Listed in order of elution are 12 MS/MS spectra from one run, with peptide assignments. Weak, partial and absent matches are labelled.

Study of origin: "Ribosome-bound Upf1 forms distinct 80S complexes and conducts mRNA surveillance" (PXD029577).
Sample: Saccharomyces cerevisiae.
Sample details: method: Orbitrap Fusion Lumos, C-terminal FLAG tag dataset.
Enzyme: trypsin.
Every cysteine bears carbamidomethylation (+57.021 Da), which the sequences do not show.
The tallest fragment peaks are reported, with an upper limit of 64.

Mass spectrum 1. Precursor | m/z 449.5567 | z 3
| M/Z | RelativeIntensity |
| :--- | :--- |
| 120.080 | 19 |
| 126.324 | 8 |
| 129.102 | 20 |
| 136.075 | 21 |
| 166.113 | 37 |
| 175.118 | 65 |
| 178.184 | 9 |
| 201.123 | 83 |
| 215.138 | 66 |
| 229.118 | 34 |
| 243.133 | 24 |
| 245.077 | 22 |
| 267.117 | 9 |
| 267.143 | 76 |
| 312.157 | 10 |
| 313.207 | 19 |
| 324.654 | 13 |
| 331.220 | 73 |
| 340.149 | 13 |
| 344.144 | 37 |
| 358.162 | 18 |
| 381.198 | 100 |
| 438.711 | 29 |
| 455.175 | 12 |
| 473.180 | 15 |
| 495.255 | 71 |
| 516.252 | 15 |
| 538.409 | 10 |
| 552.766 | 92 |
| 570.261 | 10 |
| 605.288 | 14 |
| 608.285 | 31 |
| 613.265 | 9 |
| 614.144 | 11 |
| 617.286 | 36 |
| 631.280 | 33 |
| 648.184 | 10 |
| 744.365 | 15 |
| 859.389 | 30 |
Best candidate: LEDIDIDSDRR
Chance of being right: 0.99
Runners-up: none
Protein's organism: Saccharomyces cerevisiae
Fragment ions: y1 at 175.118 | y2 at 331.220 | y2 2+ at 166.113 | y4 2+ at 267.143 | y5 2+ at 324.654 | y6 2+ at 381.198 | y7 2+ at 438.711 | y8 2+ at 495.255 | y9 2+ at 552.766 | y10 2+ at 617.286 | b2 at 243.133 | b3 at 358.162 | y2-H2O at 313.207 | y4-NH3 at 516.252 | y5-NH3 at 631.280 | y6-NH3 at 744.365 | y7-NH3 at 859.389 | y10-H2O 2+ at 608.285 | b3-H2O at 340.149 | a2 at 215.138 | int(DI-CO) at 201.123 | int(DI) at 229.118 | int(ED) at 245.077 | int(DID) at 344.144

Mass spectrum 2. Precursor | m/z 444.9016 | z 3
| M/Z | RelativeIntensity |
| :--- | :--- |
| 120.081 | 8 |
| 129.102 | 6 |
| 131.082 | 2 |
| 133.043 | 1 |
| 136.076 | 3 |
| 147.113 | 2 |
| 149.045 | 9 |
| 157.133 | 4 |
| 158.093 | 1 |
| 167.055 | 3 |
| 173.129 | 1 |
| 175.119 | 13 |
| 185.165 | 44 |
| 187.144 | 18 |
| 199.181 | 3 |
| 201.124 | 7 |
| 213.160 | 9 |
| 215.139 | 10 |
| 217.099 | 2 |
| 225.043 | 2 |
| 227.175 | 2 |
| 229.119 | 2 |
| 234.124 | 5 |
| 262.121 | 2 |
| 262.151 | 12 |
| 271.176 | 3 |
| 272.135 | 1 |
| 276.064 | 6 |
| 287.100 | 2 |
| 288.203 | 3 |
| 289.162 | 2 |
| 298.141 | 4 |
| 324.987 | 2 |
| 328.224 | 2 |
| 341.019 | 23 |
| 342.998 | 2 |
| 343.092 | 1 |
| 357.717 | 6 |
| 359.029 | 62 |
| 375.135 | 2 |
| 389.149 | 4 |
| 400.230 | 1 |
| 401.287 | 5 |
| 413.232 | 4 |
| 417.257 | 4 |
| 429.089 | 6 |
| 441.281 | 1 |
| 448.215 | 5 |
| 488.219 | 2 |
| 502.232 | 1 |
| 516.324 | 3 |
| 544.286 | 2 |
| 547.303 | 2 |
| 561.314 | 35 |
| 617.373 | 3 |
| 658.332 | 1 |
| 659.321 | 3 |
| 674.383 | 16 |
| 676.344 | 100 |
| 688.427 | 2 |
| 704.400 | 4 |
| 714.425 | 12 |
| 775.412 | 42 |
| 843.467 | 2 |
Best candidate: NFDLEPTVNKR
Chance of being right: 0.90
Runners-up: none
Protein's organism: Saccharomyces cerevisiae
Fragment ions: y1 at 175.119 | y3 at 417.257 | y4 at 516.324 | y5 at 617.373 | y6 at 714.425 | y6 2+ at 357.717 | y7 at 843.467 | b2 at 262.121 | y1-NH3 at 158.093 | y3-NH3 at 400.230 | y7-H2O 2+ at 413.232 | a2 at 234.124 | imm F at 120.081
Looks chimeric with: IVDCIIR, charge 2, m/z 444.75; its peaks: b2 at 213.160 | y2 at 288.203 | y3 at 401.287 | b4 at 488.219 | y4 at 561.314 | y5 at 676.344 | y6 at 775.412

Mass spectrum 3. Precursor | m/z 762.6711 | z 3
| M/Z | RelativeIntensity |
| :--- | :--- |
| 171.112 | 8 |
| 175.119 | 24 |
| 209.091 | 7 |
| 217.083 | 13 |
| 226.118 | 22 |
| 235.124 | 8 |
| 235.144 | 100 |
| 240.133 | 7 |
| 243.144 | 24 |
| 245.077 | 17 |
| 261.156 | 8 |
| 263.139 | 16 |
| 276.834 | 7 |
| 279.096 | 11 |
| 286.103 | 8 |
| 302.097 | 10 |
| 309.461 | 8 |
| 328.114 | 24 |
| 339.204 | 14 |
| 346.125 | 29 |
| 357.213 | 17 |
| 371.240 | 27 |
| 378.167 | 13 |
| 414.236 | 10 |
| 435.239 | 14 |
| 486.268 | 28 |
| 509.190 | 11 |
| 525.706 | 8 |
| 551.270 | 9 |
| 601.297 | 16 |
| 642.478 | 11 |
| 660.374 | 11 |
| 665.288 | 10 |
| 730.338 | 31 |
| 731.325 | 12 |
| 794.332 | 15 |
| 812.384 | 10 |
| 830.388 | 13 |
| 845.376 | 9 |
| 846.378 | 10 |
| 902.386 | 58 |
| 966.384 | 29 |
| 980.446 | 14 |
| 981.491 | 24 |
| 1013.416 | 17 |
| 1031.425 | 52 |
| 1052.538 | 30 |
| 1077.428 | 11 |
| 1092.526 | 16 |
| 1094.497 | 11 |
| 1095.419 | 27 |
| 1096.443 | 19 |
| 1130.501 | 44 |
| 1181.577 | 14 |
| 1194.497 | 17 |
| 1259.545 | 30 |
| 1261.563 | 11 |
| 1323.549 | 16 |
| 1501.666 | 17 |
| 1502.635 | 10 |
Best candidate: VYDETINKEVEGDEDDLM(ox)R
Chance of being right: 0.99
Runners-up: none
Protein's organism: Saccharomyces cerevisiae
Fragment ions: y1 at 175.119 | y3 at 435.239 | y5 at 665.288 | y6 at 794.332 | y8 at 966.384 | y9 at 1095.419 | y10 at 1194.497 | y11 at 1323.549 | b2 at 263.139 | b3 at 378.167 | b9 at 1092.526 | y3-CH4SO at 371.240 | y4-CH4SO at 486.268 | y5-CH4SO at 601.297 | y6-CH4SO at 730.338 | y8-CH4SO at 902.386 | y9-CH4SO at 1031.425 | y9-H2O at 1077.428 | y10-CH4SO at 1130.501 | y11-CH4SO at 1259.545 | a2 at 235.144 | int(EGD) at 302.097 | int(DET-H2O) at 328.114 | int(KEV-H2O) at 339.204 | int(DET) at 346.125 | int(KEV) at 357.213 | int(YDET) at 509.190

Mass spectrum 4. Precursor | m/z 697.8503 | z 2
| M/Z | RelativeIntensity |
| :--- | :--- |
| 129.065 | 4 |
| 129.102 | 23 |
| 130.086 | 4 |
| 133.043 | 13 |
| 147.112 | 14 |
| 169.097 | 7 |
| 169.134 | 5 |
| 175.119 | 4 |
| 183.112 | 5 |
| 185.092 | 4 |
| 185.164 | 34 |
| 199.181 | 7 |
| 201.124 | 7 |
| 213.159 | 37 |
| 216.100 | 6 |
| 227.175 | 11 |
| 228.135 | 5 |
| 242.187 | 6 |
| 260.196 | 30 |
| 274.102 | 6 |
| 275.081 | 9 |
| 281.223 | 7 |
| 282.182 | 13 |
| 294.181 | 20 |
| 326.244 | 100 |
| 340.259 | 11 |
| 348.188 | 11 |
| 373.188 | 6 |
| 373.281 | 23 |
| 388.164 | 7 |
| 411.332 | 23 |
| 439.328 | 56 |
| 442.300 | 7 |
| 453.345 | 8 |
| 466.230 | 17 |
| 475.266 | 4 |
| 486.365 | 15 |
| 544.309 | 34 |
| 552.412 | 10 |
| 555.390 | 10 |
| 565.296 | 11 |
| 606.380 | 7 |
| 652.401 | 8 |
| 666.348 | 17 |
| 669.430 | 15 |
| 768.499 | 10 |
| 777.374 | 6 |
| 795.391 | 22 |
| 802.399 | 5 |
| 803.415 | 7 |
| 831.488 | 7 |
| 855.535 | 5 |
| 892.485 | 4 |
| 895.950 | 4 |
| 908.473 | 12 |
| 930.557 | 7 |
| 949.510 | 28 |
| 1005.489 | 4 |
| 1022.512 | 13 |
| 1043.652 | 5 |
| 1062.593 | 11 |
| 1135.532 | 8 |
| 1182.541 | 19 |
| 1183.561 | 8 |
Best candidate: VLCNLETVGDFK
Chance of being right: 0.99
Runners-up: none
Protein's organism: Saccharomyces cerevisiae
Fragment ions: y1 at 147.112 | y2 at 294.181 | y4 at 466.230 | y5 at 565.296 | y6 at 666.348 | y7 at 795.391 | y8 at 908.473 | y9 at 1022.512 | y10 at 1182.541 | b2 at 213.159 | b3 at 373.188 | y1-H2O at 129.102 | y1-NH3 at 130.086 | y7-H2O at 777.374 | y9-NH3 at 1005.489 | a2 at 185.164 | int(LCN) at 388.164 | imm C(cam) at 133.043

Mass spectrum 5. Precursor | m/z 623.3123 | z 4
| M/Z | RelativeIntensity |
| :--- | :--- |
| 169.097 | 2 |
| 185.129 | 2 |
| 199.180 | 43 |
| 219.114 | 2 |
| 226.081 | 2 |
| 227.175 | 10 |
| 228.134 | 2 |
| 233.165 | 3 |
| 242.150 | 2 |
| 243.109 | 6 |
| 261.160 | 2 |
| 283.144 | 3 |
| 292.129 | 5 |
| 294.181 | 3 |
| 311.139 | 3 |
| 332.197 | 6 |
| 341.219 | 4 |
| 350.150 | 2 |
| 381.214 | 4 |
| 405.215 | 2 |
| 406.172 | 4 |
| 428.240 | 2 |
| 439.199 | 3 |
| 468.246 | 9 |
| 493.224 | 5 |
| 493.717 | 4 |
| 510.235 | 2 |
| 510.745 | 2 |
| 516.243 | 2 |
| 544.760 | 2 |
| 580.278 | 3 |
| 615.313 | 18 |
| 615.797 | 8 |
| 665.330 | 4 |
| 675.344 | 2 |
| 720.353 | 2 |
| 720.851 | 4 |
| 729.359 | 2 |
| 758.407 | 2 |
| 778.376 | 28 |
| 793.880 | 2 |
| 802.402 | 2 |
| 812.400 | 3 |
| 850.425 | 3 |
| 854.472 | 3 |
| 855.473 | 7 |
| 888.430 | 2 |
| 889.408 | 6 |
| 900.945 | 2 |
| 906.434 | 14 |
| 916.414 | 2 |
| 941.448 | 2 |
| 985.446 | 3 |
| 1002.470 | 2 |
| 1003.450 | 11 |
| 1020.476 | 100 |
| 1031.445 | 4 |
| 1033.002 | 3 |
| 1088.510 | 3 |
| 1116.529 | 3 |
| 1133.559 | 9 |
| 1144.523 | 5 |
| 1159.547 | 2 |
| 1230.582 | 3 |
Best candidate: SGIPATYTLEQVAAFEHEEKNR
Chance of being right: 0.90
Runners-up: none
Protein's organism: Saccharomyces cerevisiae
Fragment ions: y5 at 675.344 | y6 at 812.400 | y7 at 941.448 | y8 at 1088.510 | y8 2+ at 544.760 | y9 at 1159.547 | y9 2+ at 580.278 | y10 at 1230.582 | y10 2+ at 615.797 | y11 2+ at 665.330 | y12 2+ at 729.359 | y13 2+ at 793.880 | y14 2+ at 850.425 | y15 2+ at 900.945 | y17 2+ at 1033.002 | y12-H2O 2+ at 720.353 | y12-NH3 2+ at 720.851

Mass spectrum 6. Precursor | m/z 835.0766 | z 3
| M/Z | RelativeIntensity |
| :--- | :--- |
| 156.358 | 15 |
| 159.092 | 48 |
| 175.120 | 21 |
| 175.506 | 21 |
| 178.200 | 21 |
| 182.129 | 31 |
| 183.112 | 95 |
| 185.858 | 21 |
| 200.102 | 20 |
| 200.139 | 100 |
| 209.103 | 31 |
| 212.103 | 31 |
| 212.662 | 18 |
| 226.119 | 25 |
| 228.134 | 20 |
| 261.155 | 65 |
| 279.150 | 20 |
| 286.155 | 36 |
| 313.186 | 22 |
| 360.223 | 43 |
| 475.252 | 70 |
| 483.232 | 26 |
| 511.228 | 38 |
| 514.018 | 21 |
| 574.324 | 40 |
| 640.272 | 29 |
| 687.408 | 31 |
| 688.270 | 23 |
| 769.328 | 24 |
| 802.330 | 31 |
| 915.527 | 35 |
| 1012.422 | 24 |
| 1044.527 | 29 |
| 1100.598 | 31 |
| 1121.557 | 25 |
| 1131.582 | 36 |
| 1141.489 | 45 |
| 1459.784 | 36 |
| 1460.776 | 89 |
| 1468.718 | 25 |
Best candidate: QVGGWEEKDELTSEDLLVDVNK
Chance of being right: 0.90
Runners-up: none
Protein's organism: Saccharomyces cerevisiae
Fragment ions: y2 at 261.155 | y3 at 360.223 | y4 at 475.252 | y5 at 574.324 | y6 at 687.408 | y8 at 915.527 | y10 at 1131.582 | b2 at 228.134 | y5-NH3 2+ at 279.150 | b5-NH3 at 511.228 | b6-NH3 at 640.272 | b7-NH3 at 769.328 | b9-NH3 at 1012.422 | b10-NH3 at 1141.489 | a2 at 200.139 | imm W at 159.092

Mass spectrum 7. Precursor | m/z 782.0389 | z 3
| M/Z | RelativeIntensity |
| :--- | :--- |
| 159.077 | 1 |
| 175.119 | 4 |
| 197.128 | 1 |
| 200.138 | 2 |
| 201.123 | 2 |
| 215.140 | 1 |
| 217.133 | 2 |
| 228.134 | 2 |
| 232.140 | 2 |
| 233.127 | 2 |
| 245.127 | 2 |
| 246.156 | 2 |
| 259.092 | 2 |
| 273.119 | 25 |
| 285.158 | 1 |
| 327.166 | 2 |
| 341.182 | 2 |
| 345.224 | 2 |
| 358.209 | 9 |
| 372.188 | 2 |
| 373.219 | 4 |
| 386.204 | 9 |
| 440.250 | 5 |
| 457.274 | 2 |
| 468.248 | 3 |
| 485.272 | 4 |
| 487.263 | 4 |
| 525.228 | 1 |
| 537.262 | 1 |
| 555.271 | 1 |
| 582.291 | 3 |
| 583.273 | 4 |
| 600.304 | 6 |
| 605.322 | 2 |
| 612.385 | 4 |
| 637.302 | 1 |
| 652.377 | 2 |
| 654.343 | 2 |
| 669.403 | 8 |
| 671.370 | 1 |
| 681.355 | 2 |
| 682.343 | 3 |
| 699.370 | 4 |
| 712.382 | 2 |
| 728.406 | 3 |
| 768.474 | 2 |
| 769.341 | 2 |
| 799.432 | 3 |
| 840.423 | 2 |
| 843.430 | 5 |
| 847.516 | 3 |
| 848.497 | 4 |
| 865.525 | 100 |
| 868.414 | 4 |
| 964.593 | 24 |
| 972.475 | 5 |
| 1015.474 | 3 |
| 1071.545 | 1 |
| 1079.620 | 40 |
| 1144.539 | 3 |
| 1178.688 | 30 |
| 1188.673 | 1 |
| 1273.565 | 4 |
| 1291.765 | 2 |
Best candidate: ICNHPFVFEEVEDQINPTR
Chance of being right: 0.90
Runners-up: none
Protein's organism: Saccharomyces cerevisiae
Fragment ions: y1 at 175.119 | y3 at 373.219 | y4 at 487.263 | y6 at 728.406 | y7 at 843.430 | y8 at 972.475 | y9 at 1071.545 | b4 at 525.228 | b6 at 769.341 | b7 at 868.414 | b8 at 1015.474 | b9 at 1144.539 | b10 at 1273.565 | a7 at 840.423

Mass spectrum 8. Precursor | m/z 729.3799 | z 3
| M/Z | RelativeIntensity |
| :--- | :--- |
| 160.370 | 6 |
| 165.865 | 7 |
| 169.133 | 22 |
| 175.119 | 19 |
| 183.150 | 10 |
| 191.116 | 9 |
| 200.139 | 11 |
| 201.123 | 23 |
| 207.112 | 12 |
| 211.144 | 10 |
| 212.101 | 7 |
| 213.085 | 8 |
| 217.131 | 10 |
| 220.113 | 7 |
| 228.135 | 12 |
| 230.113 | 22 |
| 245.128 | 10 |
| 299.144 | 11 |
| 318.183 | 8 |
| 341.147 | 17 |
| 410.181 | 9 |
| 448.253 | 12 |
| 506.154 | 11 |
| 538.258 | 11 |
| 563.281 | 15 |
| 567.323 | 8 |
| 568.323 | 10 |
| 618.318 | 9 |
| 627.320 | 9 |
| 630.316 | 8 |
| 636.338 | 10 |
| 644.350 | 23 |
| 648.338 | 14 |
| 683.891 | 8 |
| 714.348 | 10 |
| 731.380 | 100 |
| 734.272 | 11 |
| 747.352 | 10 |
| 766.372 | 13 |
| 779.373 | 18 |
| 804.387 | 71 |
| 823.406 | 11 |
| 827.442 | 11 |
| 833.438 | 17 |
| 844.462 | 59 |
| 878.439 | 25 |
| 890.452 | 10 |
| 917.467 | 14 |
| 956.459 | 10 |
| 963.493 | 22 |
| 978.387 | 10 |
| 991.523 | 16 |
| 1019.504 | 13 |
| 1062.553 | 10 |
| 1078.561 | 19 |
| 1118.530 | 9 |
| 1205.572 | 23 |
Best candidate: LSITPQDIISSNIGENELSR
Chance of being right: 0.90
Runners-up: none
Protein's organism: Saccharomyces cerevisiae
Fragment ions: y1 at 175.119 | y5 at 618.318 | y6 at 747.352 | y7 at 804.387 | y8 at 917.467 | y10 at 1118.530 | y11 at 1205.572 | b2 at 201.123 | y2-NH3 at 245.128 | int(PQD) at 341.147

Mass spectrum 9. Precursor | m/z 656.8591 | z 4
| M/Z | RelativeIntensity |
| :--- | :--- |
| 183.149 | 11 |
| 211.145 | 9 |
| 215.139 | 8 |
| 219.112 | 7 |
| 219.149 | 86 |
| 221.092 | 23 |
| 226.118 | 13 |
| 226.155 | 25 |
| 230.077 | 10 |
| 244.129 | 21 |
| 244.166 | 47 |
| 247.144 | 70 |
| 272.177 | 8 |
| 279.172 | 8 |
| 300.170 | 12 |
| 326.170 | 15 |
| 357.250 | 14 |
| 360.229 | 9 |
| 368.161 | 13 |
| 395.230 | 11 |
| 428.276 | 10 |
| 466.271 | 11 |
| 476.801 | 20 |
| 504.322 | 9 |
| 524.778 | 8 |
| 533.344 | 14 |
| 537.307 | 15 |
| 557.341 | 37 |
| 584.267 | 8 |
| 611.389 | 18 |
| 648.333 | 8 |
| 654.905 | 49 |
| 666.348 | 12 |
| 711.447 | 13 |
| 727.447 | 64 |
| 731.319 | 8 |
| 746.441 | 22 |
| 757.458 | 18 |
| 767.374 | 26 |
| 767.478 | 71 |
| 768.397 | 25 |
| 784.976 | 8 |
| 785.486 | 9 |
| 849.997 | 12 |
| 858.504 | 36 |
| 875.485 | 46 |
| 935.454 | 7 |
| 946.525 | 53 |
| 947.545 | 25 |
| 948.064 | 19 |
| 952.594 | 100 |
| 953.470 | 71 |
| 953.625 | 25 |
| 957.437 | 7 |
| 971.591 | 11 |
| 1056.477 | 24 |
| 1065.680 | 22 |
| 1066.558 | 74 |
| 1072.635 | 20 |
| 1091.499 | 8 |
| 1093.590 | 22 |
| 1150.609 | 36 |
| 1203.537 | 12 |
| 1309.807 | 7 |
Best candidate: GGDCVNKPVEFLSGVLPKPLQLTR
Chance of being right: 0.90
Runners-up: none
Protein's organism: Saccharomyces cerevisiae
Fragment ions: y6 at 727.447 | y7 2+ at 428.276 | y8 at 952.594 | y8 2+ at 476.801 | y9 at 1065.680 | y9 2+ at 533.344 | y11 2+ at 611.389 | y12 2+ at 654.905 | y13 2+ at 711.447 | y14 2+ at 784.976 | b3 at 230.077 | b7 at 731.319 | b10 at 1056.477 | b11 at 1203.537 | prec 3+ at 875.485 | int(SGV-H2O) at 226.118 | int(SGV) at 244.129 | int(PVE) at 326.170
Looks chimeric with: NDPSGILYSSGIPLPIATR, charge 3, m/z 657.69; its peaks: y5 at 557.341 | b6 at 584.267 | y7 at 767.478 | b11 at 1091.499

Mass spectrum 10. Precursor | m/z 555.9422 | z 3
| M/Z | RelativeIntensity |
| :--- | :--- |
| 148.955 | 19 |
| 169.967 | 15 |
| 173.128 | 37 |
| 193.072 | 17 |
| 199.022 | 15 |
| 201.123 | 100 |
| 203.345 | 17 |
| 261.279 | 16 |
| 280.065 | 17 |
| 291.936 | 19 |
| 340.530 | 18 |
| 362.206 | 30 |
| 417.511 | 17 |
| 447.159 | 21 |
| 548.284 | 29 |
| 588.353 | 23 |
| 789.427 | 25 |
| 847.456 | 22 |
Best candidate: DLSDFDALLQWSQK
Chance of being right: 0.60
Runners-up: something unlisted, probability 0.40
Fragment ions: y3 at 362.206 | y4 at 548.284 | y6 at 789.427 | a2 at 201.123

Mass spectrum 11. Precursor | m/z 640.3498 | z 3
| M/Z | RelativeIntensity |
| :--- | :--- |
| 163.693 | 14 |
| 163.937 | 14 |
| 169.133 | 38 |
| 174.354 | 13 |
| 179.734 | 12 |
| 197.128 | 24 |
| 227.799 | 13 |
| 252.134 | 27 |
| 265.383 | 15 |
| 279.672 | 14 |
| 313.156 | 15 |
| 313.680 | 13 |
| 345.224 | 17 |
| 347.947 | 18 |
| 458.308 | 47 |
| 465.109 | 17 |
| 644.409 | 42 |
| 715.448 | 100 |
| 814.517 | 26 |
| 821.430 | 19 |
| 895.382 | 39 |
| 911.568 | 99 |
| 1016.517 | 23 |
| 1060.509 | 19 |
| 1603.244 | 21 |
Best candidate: IFNEFEDIPVASVLGIR
Chance of being right: 0.90
Runners-up: none
Protein's organism: Saccharomyces cerevisiae
Fragment ions: y3 at 345.224 | y4 at 458.308 | y6 at 644.409 | y7 at 715.448 | y8 at 814.517 | y9 at 911.568 | b7 at 895.382 | y15-NH3 2+ at 821.430 | int(PV-CO) at 169.133 | int(PV) at 197.128

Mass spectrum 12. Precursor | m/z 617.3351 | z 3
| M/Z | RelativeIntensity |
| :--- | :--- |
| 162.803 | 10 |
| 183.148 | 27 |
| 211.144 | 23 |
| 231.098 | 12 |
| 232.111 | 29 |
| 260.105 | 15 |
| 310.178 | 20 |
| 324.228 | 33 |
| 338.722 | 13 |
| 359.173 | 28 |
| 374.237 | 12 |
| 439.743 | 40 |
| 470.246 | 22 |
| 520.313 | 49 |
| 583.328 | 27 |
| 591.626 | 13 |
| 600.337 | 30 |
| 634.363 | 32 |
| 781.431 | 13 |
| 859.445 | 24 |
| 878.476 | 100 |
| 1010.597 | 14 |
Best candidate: CVPIIFEIPFNPIYK
Chance of being right: 0.99
Runners-up: none
Protein's organism: Saccharomyces cerevisiae
Fragment ions: y2 at 310.178 | y4 at 520.313 | y5 at 634.363 | y6 at 781.431 | y7 at 878.476 | y7 2+ at 439.743 | b2 at 260.105 | b4 at 470.246 | b5 at 583.328 | b7 at 859.445 | a2 at 232.111 | int(PI-CO) at 183.148 | int(PI) at 211.144 | int(PII) at 324.228 | int(PFN) at 359.173 | int(PIIFE) at 600.337